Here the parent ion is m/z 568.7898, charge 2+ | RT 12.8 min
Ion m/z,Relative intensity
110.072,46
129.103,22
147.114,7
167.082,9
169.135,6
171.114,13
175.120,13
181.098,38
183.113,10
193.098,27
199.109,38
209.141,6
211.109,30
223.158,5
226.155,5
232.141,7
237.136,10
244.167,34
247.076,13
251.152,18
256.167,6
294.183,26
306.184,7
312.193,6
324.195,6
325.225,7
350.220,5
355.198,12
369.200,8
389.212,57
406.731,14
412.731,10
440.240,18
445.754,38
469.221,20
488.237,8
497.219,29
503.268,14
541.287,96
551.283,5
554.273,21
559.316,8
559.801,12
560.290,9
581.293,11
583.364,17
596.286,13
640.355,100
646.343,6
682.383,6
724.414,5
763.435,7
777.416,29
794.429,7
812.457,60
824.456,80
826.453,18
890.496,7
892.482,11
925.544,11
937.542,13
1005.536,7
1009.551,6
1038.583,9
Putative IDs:
#1 MDLHVTAHGR - 0.99
Modifications: none
Elemental formula: C47H77N17O14S
Error: +8.3 ppm
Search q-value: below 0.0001
Protein: Anti-sigma factor antagonist (C3Y92_16330, A0A4P6HN96)
Position in protein: 1-10
Measured neutral mass: 1135.565 Da
Order not shown by the fragments: none
Marked peaks:
imm H 110.07
y1+ 175.12
internal-HV-CO 209.14
internal-LH-CO 223.16
y2+ 232.14
internal-HV 237.14
b2+ 247.08
internal-LH 251.15
internal-LHV 350.22
y3+ 369.20
y7++ 389.21
y4+ 440.24
y8++ 445.75
b4+ 497.22
y9++ 503.27
y5+ 541.29
b5+ 596.29
y6+ 640.36
y7+ 777.42
y8+ 890.50
y9+ 1005.54

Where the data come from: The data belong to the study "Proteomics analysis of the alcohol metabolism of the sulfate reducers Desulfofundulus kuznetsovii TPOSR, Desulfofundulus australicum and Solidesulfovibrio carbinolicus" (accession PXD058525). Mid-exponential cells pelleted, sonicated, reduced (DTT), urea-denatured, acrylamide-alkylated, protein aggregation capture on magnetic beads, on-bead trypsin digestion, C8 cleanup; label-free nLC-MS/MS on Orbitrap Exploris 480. Sample conditions: material: cells; genotype: wild type; treatment: electron donor: methanol; dose: 20 mM; medium: sulfate basal medium with cobalt and vitamin B12; time: mid-exponential phase. Digestion enzyme: trypsin. MS2 spectra: HCD, acquired on Orbitrap Exploris 480.